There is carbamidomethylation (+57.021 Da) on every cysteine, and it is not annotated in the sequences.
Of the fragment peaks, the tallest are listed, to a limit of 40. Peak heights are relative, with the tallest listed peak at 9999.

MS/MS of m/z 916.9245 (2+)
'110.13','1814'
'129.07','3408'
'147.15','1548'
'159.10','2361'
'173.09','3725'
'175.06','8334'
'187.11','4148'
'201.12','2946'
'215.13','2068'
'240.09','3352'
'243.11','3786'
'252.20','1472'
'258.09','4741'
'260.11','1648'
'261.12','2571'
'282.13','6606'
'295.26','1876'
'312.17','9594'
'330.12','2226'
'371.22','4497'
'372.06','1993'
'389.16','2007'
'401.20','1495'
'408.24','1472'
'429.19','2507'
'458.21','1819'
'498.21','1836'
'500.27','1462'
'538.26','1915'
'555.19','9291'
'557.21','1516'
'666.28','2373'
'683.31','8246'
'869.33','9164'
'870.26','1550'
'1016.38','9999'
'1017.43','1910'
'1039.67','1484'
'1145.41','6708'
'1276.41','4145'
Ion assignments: 175.06: y1 +R | 312.17: y2 +H | 498.21: y4 +GE | 555.19: y5 +G | 683.31: y6 +Q | 869.33: y7 +W | 1016.38: y8 +F | 1145.41: y9 +E | 1276.41: y10 +M | 187.11: b2 +VS | 429.19: b4 +IE | 557.21: b5 +Q | 538.26: y5-NH3 | 666.28: y6-NH3 | 282.13: b3-H2O | 401.20: a4 | 110.13: Imm-H | 870.26: y7 M+1 | 1017.43: y8 M+1
Peptide call: VSIEQMEFWQGGEHR (confidence 0.99)
Modified residues: none; Formula: C80H117N23O25S; Theoretical neutral mass: 1831.8312 Da; Error: +1.8 ppm; Intensity explained: 64%; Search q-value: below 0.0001; Order not fixed by the main ion series: V1-S2, I3-E4, G12-E13

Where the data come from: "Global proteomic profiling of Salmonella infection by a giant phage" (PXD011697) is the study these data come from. In terms of species, the sample is from Salmonella phage SPN3US. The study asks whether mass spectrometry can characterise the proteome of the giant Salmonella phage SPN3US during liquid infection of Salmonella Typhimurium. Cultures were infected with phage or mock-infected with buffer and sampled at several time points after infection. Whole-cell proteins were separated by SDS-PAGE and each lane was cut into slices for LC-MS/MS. Sample details: material: cells; medium: M9CA medium with glucose. Proteins were cut into peptides with trypsin. The measurements were made on Orbitrap Fusion Lumos. Expect fragment mass errors of up to 0.5 m/z.